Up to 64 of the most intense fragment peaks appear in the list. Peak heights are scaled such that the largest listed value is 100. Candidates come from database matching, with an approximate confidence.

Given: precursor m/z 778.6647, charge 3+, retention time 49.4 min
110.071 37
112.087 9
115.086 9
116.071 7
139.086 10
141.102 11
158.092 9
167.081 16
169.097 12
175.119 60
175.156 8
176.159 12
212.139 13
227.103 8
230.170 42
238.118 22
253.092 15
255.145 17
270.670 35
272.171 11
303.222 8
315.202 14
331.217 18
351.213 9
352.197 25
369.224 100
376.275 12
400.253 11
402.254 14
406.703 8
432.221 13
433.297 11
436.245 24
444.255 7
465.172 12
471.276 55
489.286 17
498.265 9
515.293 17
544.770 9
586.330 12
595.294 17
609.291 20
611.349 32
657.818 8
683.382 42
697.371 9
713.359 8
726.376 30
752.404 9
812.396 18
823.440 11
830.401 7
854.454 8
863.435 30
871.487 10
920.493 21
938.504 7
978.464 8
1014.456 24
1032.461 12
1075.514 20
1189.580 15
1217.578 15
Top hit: (tmt)-TAS(ph)PEDSDM(ox)PDHDLEPPR
Est. probability: 55%
Next best: (tmt)-TASPEDS(ph)DM(ox)PDHDLEPPR, probability 40%
These differ only in where the modification sits.
Source protein: E3 ubiquitin-protein ligase UBR5 (UBR5, O95071)
Protein positions: 1306-1323
Labelled peaks (top candidate): 110.071 -> imm H | 112.087 -> imm R-17 | 158.092 -> y1-17 | 175.119 -> y1 | 227.103 -> internal PE | 230.170 -> whole tag | 253.092 -> internal DH | 255.145 -> y2-17 | 272.171 -> y2 | 303.222 -> a1 | 331.217 -> b1 | 351.213 -> y3-18 | 352.197 -> y3-17 | 369.224 -> y3 | 402.254 -> b2 | 432.221 -> y7(2+) | 465.172 -> internal PDHD | 471.276 -> b3-98 | 498.265 -> y4 | 611.349 -> y5 | 697.371 -> b5-98 | 726.376 -> y6 | 812.396 -> b6-98 | 863.435 -> y7 | 978.464 -> y8 | 1014.456 -> b8-98 | 1075.514 -> y9

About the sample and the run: The analysed material came from Homo sapiens. Protease: trypsin. The peptides were measured on Q Exactive.